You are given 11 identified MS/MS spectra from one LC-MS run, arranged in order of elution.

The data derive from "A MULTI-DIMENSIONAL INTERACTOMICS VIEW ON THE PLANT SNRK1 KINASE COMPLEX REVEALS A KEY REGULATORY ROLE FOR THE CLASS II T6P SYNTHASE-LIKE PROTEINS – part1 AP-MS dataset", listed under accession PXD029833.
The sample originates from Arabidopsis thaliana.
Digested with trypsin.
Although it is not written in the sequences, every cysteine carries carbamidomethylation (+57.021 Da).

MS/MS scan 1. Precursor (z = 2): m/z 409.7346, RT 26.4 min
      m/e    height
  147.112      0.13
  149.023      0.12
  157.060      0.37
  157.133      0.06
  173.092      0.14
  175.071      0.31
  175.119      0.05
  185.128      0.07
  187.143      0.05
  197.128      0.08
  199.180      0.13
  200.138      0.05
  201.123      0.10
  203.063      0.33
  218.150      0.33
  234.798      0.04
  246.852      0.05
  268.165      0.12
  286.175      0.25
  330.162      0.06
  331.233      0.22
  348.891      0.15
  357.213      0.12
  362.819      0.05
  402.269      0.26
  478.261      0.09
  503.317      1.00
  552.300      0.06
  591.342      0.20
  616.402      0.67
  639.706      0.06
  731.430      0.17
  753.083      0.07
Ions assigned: 503.317 (y_5), 616.402 (y_6), 218.150 (y_2), 203.063 (b_2), 175.071 (a_2), 402.269 (y_4), 286.175 (internal-ITA), 331.233 (y_3), 731.430 (y_7), 173.092 (internal-TA), 147.112 (y_1), 357.213 (y_7-H2O++), 268.165 (internal-ITA-H2O), 201.123 (y_2-NH3), 185.128 (internal-AL), 157.133 (internal-AL-CO), 200.138 (y_2-H2O)
Possible sequences:
  SDITALAK (prob. 99%)
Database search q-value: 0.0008

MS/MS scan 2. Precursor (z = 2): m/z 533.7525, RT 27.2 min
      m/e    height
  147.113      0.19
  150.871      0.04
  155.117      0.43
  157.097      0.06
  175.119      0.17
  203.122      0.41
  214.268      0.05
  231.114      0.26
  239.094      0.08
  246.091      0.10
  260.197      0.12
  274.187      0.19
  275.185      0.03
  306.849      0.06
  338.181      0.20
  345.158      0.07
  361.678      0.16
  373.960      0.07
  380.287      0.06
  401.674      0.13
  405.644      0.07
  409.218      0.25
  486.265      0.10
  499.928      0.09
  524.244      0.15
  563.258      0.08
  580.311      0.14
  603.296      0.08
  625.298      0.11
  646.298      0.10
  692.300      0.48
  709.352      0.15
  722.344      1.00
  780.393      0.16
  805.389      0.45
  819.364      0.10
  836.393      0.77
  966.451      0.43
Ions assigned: 722.344 (y_6), 836.393 (y_7), 203.122 (a_2), 231.114 (b_2), 409.218 (y_3), 338.181 (y_2), 175.119 (y_1), 361.678 (y_6++), 524.244 (y_4), 625.298 (y_5), 246.091 (internal-MN), 819.364 (y_7-NH3), 345.158 (b_3)
Possible sequences:
  VMNPTDAYR (prob. 99%)
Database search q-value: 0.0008

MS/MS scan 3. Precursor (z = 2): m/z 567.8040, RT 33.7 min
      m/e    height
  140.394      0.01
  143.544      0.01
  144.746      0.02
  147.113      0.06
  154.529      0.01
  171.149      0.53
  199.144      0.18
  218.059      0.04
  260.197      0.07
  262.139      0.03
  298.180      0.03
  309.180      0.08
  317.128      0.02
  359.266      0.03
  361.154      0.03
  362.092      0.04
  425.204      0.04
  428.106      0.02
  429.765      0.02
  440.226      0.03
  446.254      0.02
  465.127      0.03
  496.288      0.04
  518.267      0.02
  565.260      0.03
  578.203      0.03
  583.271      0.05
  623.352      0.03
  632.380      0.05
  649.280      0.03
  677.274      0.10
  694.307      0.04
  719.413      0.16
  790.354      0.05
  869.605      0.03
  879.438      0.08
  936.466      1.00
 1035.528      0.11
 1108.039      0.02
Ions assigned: 936.466 (y_8), 171.149 (a_2), 199.144 (b_2), 719.413 (y_6), 1035.528 (y_9), 879.438 (y_7), 260.197 (y_2), 147.113 (y_1), 632.380 (y_5), 218.059 (internal-GC), 359.266 (y_3), 440.226 (y_7++), 361.154 (internal-SCL), 518.267 (y_9++), 317.128 (internal-VGC)
Possible sequences:
  VVGCSCLVIK (prob. 99%)
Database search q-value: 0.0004

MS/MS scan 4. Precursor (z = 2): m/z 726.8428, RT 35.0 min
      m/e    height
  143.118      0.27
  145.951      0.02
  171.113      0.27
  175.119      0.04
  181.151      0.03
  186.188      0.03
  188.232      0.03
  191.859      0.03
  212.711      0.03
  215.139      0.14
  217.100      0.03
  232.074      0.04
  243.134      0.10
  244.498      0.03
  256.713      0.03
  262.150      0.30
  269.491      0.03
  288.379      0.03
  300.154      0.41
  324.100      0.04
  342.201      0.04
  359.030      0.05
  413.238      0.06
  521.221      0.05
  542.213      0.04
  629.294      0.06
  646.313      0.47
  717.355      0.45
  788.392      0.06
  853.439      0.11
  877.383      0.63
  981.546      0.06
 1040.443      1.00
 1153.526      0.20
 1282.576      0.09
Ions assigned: 1040.443 (y_9), 877.383 (y_8), 646.313 (y_6), 717.355 (y_7), 300.154 (b_3), 262.150 (y_2), 143.118 (a_2), 171.113 (b_2), 1153.526 (y_10), 215.139 (internal-IE-CO), 243.134 (internal-IE), 1282.576 (y_11), 413.238 (b_4), 629.294 (y_6-NH3), 324.100 (internal-YC), 175.119 (y_1), 232.074 (internal-CA)
Possible sequences:
  GIEIYCAPTADSR (prob. 99%)
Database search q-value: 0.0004

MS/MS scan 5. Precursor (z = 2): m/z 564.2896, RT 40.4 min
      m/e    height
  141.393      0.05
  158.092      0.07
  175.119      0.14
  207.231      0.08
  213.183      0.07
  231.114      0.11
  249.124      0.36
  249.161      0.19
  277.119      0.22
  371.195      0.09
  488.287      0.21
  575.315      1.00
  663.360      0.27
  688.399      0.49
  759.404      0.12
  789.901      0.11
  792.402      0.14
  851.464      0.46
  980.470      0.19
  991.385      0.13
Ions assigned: 575.315 (y_5), 688.399 (y_6), 851.464 (y_7), 249.124 (a_2), 277.119 (b_2), 488.287 (y_4), 175.119 (y_1), 158.092 (y_1-NH3)
Possible sequences:
  EFYISAIER (prob. 99%)
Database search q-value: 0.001

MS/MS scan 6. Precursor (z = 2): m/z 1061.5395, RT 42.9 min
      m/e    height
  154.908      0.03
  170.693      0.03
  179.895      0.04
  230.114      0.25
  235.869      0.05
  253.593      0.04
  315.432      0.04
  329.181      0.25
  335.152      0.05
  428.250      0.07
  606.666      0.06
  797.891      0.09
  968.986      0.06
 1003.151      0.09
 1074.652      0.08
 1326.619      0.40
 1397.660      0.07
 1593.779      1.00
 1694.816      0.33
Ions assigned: 1593.779 (y_14), 1326.619 (y_11), 1694.816 (y_15), 230.114 (b_2), 329.181 (b_3), 428.250 (b_4), 1397.660 (y_12), 335.152 (y_2)
Possible sequences:
  TQVVTPVAPLSQQAGYFCR (prob. 90%)
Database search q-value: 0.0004

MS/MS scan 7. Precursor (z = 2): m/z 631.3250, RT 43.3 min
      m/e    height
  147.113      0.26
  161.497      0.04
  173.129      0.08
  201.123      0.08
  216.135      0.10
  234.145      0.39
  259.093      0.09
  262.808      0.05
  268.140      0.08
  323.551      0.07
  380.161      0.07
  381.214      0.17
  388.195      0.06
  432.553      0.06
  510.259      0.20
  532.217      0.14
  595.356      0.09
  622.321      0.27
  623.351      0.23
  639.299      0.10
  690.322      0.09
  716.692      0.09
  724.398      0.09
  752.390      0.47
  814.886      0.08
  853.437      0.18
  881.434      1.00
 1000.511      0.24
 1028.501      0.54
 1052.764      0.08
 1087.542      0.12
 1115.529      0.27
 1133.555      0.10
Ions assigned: 881.434 (b_7), 1028.501 (b_8), 752.390 (b_6), 234.145 (y_2), 1115.529 (b_9), 622.321 (parent-H2O++), 147.113 (y_1), 1000.511 (a_8), 623.351 (b_5), 510.259 (b_4), 853.437 (a_7), 381.214 (y_3), 1087.542 (a_9), 216.135 (y_2-H2O), 639.299 (y_5), 724.398 (a_6), 259.093 (internal-EE), 595.356 (a_5), 268.140 (b_2), 380.161 (b_3-NH3)
Possible sequences:
  (pyro)-QRELLEEFSK (prob. 99%)
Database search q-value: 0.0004

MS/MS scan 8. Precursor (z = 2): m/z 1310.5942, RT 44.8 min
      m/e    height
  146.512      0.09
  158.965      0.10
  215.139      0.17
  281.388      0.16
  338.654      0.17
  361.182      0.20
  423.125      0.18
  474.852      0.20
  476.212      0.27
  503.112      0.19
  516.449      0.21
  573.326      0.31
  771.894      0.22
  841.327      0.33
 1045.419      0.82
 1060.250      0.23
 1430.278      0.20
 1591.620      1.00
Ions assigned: 1591.620 (y_14), 1045.419 (y_9), 841.327 (y_7), 573.326 (b_6), 476.212 (y_4), 361.182 (y_3), 215.139 (b_2)
Possible sequences:
  TLISSAITNQGTCLDGFSYDDADR (prob. 90%)
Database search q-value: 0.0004

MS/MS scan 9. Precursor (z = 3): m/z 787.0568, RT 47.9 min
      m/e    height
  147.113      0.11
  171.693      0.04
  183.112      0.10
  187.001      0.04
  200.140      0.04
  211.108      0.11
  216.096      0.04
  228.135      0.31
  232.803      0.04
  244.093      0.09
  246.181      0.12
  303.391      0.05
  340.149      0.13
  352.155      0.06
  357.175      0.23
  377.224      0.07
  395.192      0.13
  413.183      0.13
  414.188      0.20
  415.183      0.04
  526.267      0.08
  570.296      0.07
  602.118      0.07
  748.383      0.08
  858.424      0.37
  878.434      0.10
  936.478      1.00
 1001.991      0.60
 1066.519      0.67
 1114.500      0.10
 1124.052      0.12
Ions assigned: 936.478 (y_16++), 1066.519 (y_18++), 1001.991 (y_17++), 858.424 (y_14++), 228.135 (b_2), 357.175 (b_3), 340.149 (b_3-NH3), 246.181 (y_2), 211.108 (b_2-NH3), 147.113 (y_1), 244.093 (internal-NE), 377.224 (y_3), 200.140 (a_2), 216.096 (internal-NE-CO)
Possible sequences:
  LNEMGVNFLRPANYYAEMVK (prob. 90%)
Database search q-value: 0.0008

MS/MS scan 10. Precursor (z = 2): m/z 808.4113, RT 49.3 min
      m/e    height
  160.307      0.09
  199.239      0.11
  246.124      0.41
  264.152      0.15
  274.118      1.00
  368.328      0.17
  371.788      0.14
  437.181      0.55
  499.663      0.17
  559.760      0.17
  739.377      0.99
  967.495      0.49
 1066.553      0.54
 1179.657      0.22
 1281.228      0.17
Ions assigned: 274.118 (b_2), 739.377 (y_7), 437.181 (b_3), 1066.553 (y_10), 967.495 (y_9), 246.124 (a_2), 1179.657 (y_11)
Possible sequences:
  SWYIVDLPGYGFAK (prob. 90%)
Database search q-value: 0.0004

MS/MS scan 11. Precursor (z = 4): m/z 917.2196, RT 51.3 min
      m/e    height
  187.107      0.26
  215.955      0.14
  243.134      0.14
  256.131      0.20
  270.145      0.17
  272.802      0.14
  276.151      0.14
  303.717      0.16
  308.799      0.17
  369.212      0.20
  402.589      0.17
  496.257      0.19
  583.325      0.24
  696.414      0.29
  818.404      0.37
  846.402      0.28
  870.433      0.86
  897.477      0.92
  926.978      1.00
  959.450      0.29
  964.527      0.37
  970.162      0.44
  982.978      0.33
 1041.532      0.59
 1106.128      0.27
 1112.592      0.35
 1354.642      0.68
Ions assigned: 926.978 (y_17++), 897.477 (y_8), 870.433 (y_16++), 1354.642 (y_12), 970.162 (y_26+++), 818.404 (y_15-NH3++), 982.978 (y_18-NH3++), 696.414 (y_6), 187.107 (b_2), 583.325 (y_5), 256.131 (b_3-H2O), 369.212 (b_4-H2O), 243.134 (internal-LE)
Possible sequences:
  VSSLELEPIKDTCIVELSQGLDQDVSNLGEHIK (prob. 90%)
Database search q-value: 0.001